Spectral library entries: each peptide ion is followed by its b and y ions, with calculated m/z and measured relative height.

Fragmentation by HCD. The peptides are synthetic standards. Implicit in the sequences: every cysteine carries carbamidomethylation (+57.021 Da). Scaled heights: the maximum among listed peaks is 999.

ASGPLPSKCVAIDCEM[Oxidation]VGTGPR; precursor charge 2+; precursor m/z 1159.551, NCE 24
[946.9368,999] (y17++)
[1022.4394,871] (y9)
[1080.5160,779] (y20++)
[1296.6616,462] (b13)
[1892.8663,369] (y17)
[997.5135,363] (b10)
[738.4145,345] (b8)
[1137.4663,322] (y10)
[426.2347,291] (b5)
[1321.5875,279] (y12)
[1052.0052,261] (y19++)
[1181.6348,258] (b12)
[1580.6865,236] (y14)
[329.1932,187] (y3)
[487.2623,168] (y5)
[1250.5504,146] (y11)
[862.4088,134] (y8)
[1585.7349,133] (b15)
[733.3661,119] (y7)

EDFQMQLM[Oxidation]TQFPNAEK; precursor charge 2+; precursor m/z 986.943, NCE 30
[558.2882,999] (y5)
[705.3566,378] (y6)
[934.4629,283] (y8)
[1194.5823,261] (y10)
[1081.4983,260] (y9)
[1322.6409,186] (y11)
[520.2038,158] (b4)
[245.0768,145] (b2)
[1453.6814,133] (y12)
[651.2443,127] (b5)
[833.4152,95] (y7)
[347.1925,90] (y3)
[392.1452,84] (b3)
[779.3029,81] (b6)
[892.3869,77] (b7)
[147.1128,62] (y1)
[461.2354,58] (y4)
[1039.4224,30] (b8)
[1415.5970,28] (b11)
[1268.5286,15] (b10)
[727.3444,14] (y12++)

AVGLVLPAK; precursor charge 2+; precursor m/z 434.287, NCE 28
[697.4607,999] (y7)
[315.2027,884] (y3)
[171.1128,437] (b2)
[527.3552,225] (y5)
[428.2867,224] (y4)
[228.1343,176] (b3)
[640.4392,63] (y6)
[147.1128,60] (y1)
[341.2183,49] (b4)
[218.1499,29] (y2)
[398.7682,17] (y8++)
[796.5291,17] (y8)
[320.7232,12] (y6++)
[440.2867,11] (b5)
[264.1812,4] (y5++)
[553.3708,2] (b6)
[349.2340,2] (y7++)

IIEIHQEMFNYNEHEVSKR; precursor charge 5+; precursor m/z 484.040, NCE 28
[638.3074,999] (y10++)
[581.2860,826] (y9++)
[499.7543,731] (y8++)
[711.8417,473] (y11++)
[378.2116,378] (y6++)
[618.3569,318] (y5)
[755.4158,263] (y6)
[649.9637,242] (y15+++)
[489.3144,237] (y4)
[730.6726,233] (y17+++)
[227.1754,229] (b2)
[390.2459,222] (y3)
[175.1190,213] (y1)
[863.4622,184] (b7)
[432.2347,183] (b7++)
[442.7329,179] (y7++)
[994.5026,152] (b8)
[687.6584,141] (y16+++)
[387.8597,101] (y9+++)
[777.3619,99] (y12++)
[905.9125,99] (y14++)
[884.4584,88] (y7)
[998.5014,71] (y8)
[356.2180,46] (b3)
[1141.5710,28] (b9)
[474.8969,26] (y11+++)
[841.8832,25] (y13++)
[303.2139,23] (y2)
[333.5053,14] (y8+++)

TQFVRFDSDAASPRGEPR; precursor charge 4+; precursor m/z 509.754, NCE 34
[602.9676,999] (y16+++)
[272.1717,629] (y2)
[470.7516,343] (y9++)
[230.1135,175] (b2)
[175.1190,162] (y1)
[645.6537,150] (y17+++)
[553.9448,144] (y15+++)
[571.7811,118] (y11++)
[520.9219,75] (y14+++)
[528.2651,58] (y10++)
[458.2358,48] (y4)
[702.8287,47] (y13++)
[435.2330,42] (y8++)
[629.2946,37] (y12++)
[614.3369,29] (y5)
[356.1985,28] (y6++)
[399.7145,19] (y7++)
[377.1819,12] (b3)

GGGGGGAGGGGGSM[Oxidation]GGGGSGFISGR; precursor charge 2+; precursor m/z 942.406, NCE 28
[319.1725,999] (y3)
[951.4643,533] (y11)
[1470.6390,391] (y18)
[432.2565,378] (y4)
[232.1404,335] (y2)
[636.3464,258] (y6)
[837.4213,249] (y9)
[894.4428,221] (y10)
[1413.6176,216] (y17)
[780.3999,194] (y8)
[1356.5961,184] (y16)
[1098.4996,180] (y12)
[1299.5746,166] (y15)
[885.3846,162] (y23++)
[735.8231,156] (y18++)
[799.8524,143] (y20++)
[414.1732,142] (b7)
[723.3784,141] (y7)
[771.3417,137] (y19++)
[1242.5531,136] (y14)
[828.3632,134] (y21++)
[1185.5317,129] (y13)
[579.3250,121] (y5)
[856.8739,109] (y22++)
[175.1190,100] (y1)
[1565.6398,78] (b22)
[471.1946,77] (b8)
[343.1360,76] (b6)
[528.2161,69] (b9)
[1452.5557,67] (b21)
[585.2375,61] (b10)
[707.3124,54] (y17++)
[642.2590,50] (b11)
[786.3125,49] (b13)
[699.2805,45] (b12)
[286.1146,44] (b5)
[229.0931,40] (b4)
[1541.6761,36] (y19)
[1248.4658,36] (b19)
[1652.6718,32] (b23)
[1047.3909,32] (b16)
[678.8017,29] (y16++)
[913.8954,27] (y24++)
[1305.4873,24] (b20)
[1161.4337,19] (b18)
[1598.6976,18] (y20)
[1104.4124,16] (b17)
[172.0717,15] (b3)
[115.0502,10] (b2)
[621.7802,9] (y14++)

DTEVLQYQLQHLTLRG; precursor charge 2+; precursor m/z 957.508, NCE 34
[346.1245,999] (b3)
[445.1929,640] (b4)
[1228.6797,535] (y10)
[1065.6163,408] (y9)
[696.4152,376] (y6)
[937.5578,360] (y8)
[824.4737,353] (y7)
[1356.7383,314] (y11)
[446.2722,294] (y4)
[559.3562,264] (y5)
[217.0819,207] (b2)
[558.2770,175] (b5)
[1469.8223,144] (y12)
[735.4148,118] (y12++)
[345.2245,96] (y3)
[232.1404,83] (y2)
[614.8435,74] (y10++)
[784.9490,62] (y13++)
[849.3989,59] (b7)
[686.3356,59] (b6)
[678.8727,56] (y11++)
[1090.5415,16] (b9)
[977.4575,16] (b8)
[469.2825,15] (y8++)
[919.9916,12] (b15++)
[1568.8907,10] (y13)

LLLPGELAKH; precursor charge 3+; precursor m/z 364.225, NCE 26
[376.2085,999] (y7++)
[432.7505,289] (y8++)
[156.0768,188] (y1)
[227.1754,183] (b2)
[751.4097,124] (y7)
[654.3569,93] (y6)
[597.3355,33] (y5)
[355.2088,29] (y3)
[489.2926,17] (y9++)
[468.2929,16] (y4)
[468.2999,16] (b9++)
[284.1717,14] (y2)
[327.6821,14] (y6++)
[340.2595,10] (b3)
[234.6501,8] (y4++)
[623.3763,3] (b6)
[494.3337,3] (b5)
[299.1714,2] (y5++)
[178.1080,1] (y3++)

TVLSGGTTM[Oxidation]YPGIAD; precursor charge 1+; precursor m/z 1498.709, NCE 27
[1027.4764,999] (b10)
[472.2402,694] (y5)
[1294.6348,523] (b13)
[635.3035,442] (y6)
[864.4131,355] (b9)
[1365.6719,249] (b14)
[782.3389,182] (y7)
[1185.5093,126] (y12)
[883.3866,116] (y8)
[1298.5933,115] (y13)
[1098.4772,111] (y11)
[1181.5507,110] (b12)
[717.3777,80] (b8)
[616.3301,50] (b7)
[1041.4557,37] (y10)
[1124.5293,27] (b11)
[984.4343,19] (y9)